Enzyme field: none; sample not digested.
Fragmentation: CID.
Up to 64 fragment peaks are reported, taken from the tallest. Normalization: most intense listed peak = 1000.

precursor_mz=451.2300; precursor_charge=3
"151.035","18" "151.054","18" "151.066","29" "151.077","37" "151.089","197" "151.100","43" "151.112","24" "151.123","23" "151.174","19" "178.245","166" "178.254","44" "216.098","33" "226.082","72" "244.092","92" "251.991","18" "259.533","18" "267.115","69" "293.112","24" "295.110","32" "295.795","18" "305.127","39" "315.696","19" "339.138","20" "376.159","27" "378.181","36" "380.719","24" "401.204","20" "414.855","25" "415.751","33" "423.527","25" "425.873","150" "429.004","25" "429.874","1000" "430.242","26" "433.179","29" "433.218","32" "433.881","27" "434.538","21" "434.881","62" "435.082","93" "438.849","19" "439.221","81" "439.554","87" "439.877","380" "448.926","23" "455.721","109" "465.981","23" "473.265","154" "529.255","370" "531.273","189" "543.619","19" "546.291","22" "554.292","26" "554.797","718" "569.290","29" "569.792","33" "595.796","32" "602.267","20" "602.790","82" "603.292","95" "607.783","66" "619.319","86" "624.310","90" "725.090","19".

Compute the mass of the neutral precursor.
Multiplying (m/z − 1.00728) by 3 gives a neutral mass of 1350.668 Da.

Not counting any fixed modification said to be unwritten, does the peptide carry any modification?
No, none to report.

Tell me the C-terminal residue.
Tryptophan (W).

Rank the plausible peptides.
NEYDSLRLRW - very strong, 99%

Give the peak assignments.
ion	m/z
y4^2	315.696
y6^2	415.751
y7^2	473.265
y8^2	554.797
y9^2	619.319
b2	244.092
b2-H2O	226.082
a2	216.098

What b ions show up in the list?
b2.

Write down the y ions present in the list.
y4, y6, y7, y8 and y9.